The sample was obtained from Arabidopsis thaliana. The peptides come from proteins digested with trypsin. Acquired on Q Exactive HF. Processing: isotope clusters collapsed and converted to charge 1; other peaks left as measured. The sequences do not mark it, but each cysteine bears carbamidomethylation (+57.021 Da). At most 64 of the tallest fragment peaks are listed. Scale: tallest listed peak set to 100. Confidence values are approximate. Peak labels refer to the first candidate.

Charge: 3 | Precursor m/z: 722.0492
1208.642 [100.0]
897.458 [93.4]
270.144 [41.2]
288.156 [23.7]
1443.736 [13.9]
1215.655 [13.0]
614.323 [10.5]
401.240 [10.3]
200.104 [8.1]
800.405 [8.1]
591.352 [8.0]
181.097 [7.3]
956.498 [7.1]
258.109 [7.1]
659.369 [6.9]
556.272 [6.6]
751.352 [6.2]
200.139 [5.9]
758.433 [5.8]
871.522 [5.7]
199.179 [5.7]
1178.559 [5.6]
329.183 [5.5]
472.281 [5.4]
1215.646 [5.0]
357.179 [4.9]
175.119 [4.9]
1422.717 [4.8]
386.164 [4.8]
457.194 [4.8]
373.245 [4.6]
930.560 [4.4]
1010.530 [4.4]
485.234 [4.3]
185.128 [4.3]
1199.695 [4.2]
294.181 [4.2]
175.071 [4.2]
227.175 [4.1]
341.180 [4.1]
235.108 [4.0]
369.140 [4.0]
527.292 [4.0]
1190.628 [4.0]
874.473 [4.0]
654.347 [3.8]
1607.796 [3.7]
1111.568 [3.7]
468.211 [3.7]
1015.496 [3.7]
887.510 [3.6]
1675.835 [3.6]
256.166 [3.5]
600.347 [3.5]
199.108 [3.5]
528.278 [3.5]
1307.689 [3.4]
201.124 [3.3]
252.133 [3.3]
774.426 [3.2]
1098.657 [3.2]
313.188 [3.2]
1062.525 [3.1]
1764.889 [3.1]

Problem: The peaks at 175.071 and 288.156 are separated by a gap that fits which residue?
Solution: The observed gap, 113.085, agrees with the residue mass of leucine or isoleucine (L/I), 113.084.

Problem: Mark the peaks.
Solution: y5 at 527.292; y6 at 614.323; y7 at 800.405; y8 at 897.458; y9 at 1010.530; y10 at 1111.568; y11 at 1208.642; y12 at 1307.689; y12^2 at 654.347; y13 at 1422.717; b2 at 175.071; b3 at 288.156; b4 at 401.240; b5 at 472.281; b6 at 600.347; b10 at 956.498; y11-H2O at 1190.628; y16-NH3 at 1675.835; b3-H2O at 270.144; b18-NH3 at 1764.889; a4 at 373.245; PT-H2O internal at 181.097; IA internal at 185.128; PT internal at 199.108; LI-CO internal at 199.179; AQ internal at 200.104; SL internal at 201.124; LI internal at 227.175; AAD internal at 258.109; IAQ internal at 313.188; AADV internal at 357.179; QAAD internal at 386.164

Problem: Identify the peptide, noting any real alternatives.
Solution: SSLIAQAADVPTLPWSGSHVK
P(correct): 99%

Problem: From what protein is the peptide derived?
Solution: Acetyl-CoA carboxylase 1 (ACC1, Q38970), residues 165 to 185; number of other genes with the same peptide: 8.

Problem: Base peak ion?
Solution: m/z 1208.642 represents y11, namely the last 11 residues (PTLPWSGSHVK), charge 1+.

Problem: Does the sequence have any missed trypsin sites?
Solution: No site was missed.